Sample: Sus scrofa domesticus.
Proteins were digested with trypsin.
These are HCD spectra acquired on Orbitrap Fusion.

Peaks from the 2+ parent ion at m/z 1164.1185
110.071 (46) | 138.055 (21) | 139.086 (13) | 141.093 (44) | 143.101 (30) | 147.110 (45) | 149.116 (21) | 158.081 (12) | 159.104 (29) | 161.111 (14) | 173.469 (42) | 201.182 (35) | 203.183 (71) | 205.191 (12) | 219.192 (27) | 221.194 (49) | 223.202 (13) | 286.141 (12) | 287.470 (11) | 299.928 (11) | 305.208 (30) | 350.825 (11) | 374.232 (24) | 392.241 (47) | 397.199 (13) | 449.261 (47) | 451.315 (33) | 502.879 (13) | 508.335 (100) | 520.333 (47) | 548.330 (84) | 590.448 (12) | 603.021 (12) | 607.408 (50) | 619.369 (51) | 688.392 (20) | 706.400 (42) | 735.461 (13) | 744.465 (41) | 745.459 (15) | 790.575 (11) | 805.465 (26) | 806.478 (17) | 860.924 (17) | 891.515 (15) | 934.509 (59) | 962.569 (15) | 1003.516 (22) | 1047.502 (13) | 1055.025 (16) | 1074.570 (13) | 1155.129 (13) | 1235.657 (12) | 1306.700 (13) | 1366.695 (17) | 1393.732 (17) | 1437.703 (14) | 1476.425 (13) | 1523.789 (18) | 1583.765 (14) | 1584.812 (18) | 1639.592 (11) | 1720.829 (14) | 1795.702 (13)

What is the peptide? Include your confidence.
(itraq8)-SGVASVESASGEAFHVGK(itraq8) (99%)

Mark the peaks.
y2 (508.335), b3 (548.330), b7 (934.509), b4 (619.369), y3 (607.408), b2 (449.261), a3 (520.333), b1 (392.241), imm(H) (110.071), b5 (706.400), y4 (744.465), y1 (451.315), tag ion (305.208), b6 (805.465), b8-H2O (1003.516), b5-H2O (688.392), y11 (1393.732), b15(2+) (860.924), y6 (962.569), b14 (1583.765), b15 (1720.829), p-H2O(2+) (1155.129), b9-H2O (1074.570), y10 (1306.700), y9 (1235.657)

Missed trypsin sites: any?
It has none.

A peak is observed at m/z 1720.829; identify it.
Ion b15 is the peak at m/z 1720.829: the first 15 residues (SGVASVESASGEAFH), charge 1+.

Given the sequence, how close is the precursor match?
The computed m/z is 1164.1262; the error is therefore -6.6 ppm.